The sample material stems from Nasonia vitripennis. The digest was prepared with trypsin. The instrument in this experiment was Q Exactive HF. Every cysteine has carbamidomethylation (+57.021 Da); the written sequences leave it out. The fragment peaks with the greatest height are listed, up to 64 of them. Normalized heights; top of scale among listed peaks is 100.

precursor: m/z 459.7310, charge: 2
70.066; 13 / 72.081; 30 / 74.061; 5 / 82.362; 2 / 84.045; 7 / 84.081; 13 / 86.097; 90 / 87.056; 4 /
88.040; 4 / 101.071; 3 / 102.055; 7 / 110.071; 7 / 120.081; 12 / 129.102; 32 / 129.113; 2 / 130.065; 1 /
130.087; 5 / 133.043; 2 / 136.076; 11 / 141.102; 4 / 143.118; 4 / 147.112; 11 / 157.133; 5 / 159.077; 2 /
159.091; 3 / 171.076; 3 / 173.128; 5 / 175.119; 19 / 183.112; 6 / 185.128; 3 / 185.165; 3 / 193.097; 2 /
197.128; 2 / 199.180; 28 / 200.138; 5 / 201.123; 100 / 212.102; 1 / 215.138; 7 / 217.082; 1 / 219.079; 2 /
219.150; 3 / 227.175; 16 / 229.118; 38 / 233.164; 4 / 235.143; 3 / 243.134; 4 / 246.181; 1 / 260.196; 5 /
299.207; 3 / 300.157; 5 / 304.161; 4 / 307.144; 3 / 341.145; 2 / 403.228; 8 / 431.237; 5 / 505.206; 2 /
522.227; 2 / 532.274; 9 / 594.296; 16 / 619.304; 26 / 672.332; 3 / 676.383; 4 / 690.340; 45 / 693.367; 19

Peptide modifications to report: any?
None to report.

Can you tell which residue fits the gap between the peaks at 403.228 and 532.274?
Observed 129.046, residue mass 129.043, matched to glutamate (E).

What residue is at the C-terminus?
R (arginine).

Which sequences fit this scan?
1) DLASEVER, 99%

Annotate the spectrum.
201.123 a2+; 86.097 imm. L/I; 690.340 y6+; 229.118 b2+; 72.081 imm. V; 619.304 y5+; 175.119 y1+; 532.274 y4+; 403.228 y3+; 84.045 imm. E-H2O; 102.055 imm. E; 157.133 internal LA-CO; 300.157 b3+; 88.040 a1+; 304.161 y2+; 185.128 internal LA; 672.332 y6-H2O+; 129.113 imm. R; 159.077 internal AS; 217.082 internal SE

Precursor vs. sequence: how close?
That is an error of +2.2 ppm, since the calculated m/z is 459.7300.

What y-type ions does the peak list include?
y1, y2, y3, y4, y5 and y6.